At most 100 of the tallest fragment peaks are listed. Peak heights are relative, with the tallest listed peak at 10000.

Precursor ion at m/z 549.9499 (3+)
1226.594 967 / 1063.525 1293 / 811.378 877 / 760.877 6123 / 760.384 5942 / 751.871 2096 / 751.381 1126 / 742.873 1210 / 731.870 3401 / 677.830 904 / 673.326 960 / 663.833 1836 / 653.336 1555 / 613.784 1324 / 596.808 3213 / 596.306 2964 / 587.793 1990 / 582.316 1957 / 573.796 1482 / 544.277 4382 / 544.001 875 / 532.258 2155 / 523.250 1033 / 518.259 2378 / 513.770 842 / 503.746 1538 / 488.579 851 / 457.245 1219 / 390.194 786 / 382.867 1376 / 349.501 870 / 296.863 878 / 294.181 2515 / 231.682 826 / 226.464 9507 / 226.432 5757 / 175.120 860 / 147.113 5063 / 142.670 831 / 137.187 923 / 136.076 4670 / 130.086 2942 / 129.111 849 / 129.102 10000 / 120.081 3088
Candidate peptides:
1. KGPQVRDWSHYFK [good]
Molecular formula: C77H110N22O19 | Mass error: -2.4 ppm | Backbone bonds with an ion: 5 of 12 | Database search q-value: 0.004 | Protein: Keratin, type I cytoskeletal 18 (KRT18, P05783) | Location: 119-131 | Species: Homo sapiens | Precursor neutral mass: 1646.828 Da | Order taken from the database: P3-H10
Peak annotations:
ion	m/z
y1 +K	147.113
y2 +F	294.181
y3 +Y	457.245
y11^2	731.870
y12^2 +G	760.384
b10^2	596.306
b11^2 +Y	677.830
b12^2 +F	751.381
y1-H2O	129.102
y1-NH3	130.086
y12-NH3^2	751.871
b10-NH3^2	587.793
parent-NH3^3	544.277
imm(F)	120.081
imm(Y)	136.076
b10^2 M+1	596.808

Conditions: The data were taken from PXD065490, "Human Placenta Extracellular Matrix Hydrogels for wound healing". The sample originates from Homo sapiens. Conditions of this sample: material: decellularized placental extracellular matrix. Proteolysis was carried out with trypsin. Acquisition was done on Orbitrap Exploris 480.